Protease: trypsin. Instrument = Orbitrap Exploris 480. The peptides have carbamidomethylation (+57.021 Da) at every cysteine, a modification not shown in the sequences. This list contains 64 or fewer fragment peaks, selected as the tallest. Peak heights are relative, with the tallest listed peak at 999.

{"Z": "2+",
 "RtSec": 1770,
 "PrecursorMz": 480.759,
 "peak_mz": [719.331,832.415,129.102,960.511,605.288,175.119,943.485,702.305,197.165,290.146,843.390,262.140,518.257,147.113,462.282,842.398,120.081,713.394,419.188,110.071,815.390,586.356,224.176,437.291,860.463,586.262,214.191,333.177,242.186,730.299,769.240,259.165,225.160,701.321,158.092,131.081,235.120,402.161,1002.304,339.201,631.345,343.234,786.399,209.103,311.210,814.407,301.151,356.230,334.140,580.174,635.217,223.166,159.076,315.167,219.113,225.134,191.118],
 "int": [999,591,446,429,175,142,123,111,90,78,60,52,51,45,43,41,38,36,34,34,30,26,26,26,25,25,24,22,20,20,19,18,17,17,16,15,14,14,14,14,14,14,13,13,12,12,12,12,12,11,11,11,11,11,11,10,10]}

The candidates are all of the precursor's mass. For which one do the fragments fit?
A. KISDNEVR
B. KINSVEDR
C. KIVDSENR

It's B: KINSVEDR. Matched ions (b and y): 5 for A, 10 for B and 5 for C.

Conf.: 0.99
Fragment ions: 158.09 -> y1-17 | 175.12 -> y1 | 214.19 -> a2 | 224.18 -> b2-18 | 225.16 -> b2-17 | 242.19 -> b2 | 290.15 -> y2 | 301.15 -> int NSV | 315.17 -> int INS | 339.20 -> b3-17 | 356.23 -> b3 | 402.16 -> y3-17 | 419.19 -> y3 | 518.26 -> y4 | 605.29 -> y5 | 701.32 -> y6-18 | 702.31 -> y6-17 | 719.33 -> y6 | 786.40 -> b7 | 814.41 -> y7-18 | 815.39 -> y7-17 | 832.42 -> y7 | 960.51 -> p